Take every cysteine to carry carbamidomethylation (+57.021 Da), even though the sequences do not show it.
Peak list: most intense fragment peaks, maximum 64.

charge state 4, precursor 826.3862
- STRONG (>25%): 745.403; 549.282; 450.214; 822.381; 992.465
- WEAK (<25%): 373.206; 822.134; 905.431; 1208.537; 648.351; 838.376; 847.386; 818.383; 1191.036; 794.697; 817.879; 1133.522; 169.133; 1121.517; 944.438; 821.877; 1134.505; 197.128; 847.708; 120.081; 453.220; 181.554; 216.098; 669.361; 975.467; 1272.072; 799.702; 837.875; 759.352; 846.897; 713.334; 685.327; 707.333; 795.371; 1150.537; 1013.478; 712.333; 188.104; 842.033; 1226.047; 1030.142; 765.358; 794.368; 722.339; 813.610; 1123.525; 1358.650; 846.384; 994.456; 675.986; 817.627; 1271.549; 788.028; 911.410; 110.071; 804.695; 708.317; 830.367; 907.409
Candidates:
- QSGTAKISFDDQHFEKFQSESCPVVGMSR [high]
Precursor mass error: +0.8 ppm | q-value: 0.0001 | Organism: Homo sapiens
Labelled peaks:
745.403	y7
549.282	y5
450.214	y4
822.381	precursor-NH3 4+ isotope
992.465	y9
373.206	y7 2+
822.134	precursor-NH3 4+
905.431	y8
1208.537	y11
648.351	y6
838.376	b15-NH3 2+ isotope
1191.036	b21-NH3 2+
1133.522	b11-NH3
169.133	internal PV-CO
1121.517	y10
944.438	y16 2+
821.877	precursor-H2O 4+
1134.505	y19 2+
197.128	internal PV
120.081	F immonium
453.220	y8 2+
216.098	b2
669.361	b7-NH3
975.467	b17-NH3 2+
837.875	b15-NH3 2+
1150.537	b11
188.104	a2
794.368	y28 4+
846.384	b15 2+
110.071	H immonium

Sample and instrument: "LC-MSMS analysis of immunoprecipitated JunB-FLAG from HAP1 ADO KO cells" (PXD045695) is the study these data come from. Sample species: Homo sapiens. The sample: strain: HAP1; material: cells; genotype: ADO knockout, transfected with JUNB-FLAG plasmid; health: chronic myelogenous leukemia derived cell line; treatment: non-targeting control siRNA; dose: 25 nM siRNA; medium: IMDM; extract: JUNB-FLAG immunoprecipitation (Flag-Trap), Arg-C digest. Peptides were fragmented with HCD and the spectra were recorded on Orbitrap Eclipse.